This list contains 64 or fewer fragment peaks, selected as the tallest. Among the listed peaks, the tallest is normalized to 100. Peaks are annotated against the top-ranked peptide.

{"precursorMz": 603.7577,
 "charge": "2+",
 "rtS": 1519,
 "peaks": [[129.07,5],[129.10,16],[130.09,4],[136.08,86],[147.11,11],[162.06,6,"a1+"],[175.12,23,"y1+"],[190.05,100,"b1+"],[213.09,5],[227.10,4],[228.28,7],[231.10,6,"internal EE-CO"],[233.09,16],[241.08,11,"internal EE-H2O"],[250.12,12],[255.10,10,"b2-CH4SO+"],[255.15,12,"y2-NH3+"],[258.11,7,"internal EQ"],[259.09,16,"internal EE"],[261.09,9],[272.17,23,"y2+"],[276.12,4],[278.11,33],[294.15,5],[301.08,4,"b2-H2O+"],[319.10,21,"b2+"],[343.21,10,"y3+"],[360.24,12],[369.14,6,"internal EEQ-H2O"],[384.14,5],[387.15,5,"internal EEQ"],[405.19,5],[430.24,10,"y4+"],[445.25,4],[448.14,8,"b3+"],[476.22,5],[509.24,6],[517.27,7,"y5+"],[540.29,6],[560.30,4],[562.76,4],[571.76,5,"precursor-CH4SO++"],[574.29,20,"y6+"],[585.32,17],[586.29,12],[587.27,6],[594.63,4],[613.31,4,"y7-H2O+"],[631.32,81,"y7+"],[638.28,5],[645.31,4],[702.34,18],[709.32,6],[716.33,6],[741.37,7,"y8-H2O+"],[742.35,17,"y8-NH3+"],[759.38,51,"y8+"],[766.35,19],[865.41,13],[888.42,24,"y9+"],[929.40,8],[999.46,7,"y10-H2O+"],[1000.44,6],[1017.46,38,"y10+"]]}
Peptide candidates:
1. [+42.0106]-M[+15.9949]EEQGGSSAPR - firm, 99%
PTMs: acetylation on the N-terminus and oxidation on M1
Molecular formula: C46H75N15O21S
Calculated monoisotopic mass: 1205.4983 Da
Precursor error: +2.1 ppm
Bond coverage: 10 of 10
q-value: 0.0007
Source protein: V-SNARE coiled-coil homology domain-containing protein (101741305, A0A8R1WIA8)
Organism: Bombyx mori
Residues the ladder does not order: none

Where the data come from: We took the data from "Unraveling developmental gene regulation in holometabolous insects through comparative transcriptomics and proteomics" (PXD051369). In terms of species, the sample is from Bombyx mori. Sample details: material: whole animal; time: egg, freshly laid (white); stage: egg. Enzyme: trypsin. Measured on Orbitrap Exploris 480 (HCD).